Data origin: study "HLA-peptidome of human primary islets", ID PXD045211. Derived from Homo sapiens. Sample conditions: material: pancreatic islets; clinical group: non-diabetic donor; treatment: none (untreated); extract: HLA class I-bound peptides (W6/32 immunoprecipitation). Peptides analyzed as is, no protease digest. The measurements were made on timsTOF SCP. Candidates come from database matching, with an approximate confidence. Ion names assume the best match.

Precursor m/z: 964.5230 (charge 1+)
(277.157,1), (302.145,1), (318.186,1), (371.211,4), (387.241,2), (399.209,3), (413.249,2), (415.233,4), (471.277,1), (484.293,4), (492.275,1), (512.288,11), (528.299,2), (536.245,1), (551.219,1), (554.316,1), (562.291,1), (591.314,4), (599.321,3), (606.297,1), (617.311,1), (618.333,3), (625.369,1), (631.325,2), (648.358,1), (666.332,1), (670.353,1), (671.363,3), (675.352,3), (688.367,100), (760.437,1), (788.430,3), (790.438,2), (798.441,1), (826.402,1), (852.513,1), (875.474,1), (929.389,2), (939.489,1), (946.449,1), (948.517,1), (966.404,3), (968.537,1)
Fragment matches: y6 = 591.314 | y7 +P = 688.367 | b2 +YL = 277.157 | b4 +PP = 471.277 | b5 +G = 528.299 | b6 +F = 675.352 | b7 +L = 788.430 | b8 +S = 875.474 | y7-H2O = 670.353 | a7 = 760.437 | int. GFL = 318.186 | int. PPGF = 399.209 | int. PGFL = 415.233 | int. PPGFL = 512.288 | int. PPGFLS = 599.321
Matches:
#1 YLPPGFLSA, 0.99
Modified residues: none | Formula: C48H69N9O12 | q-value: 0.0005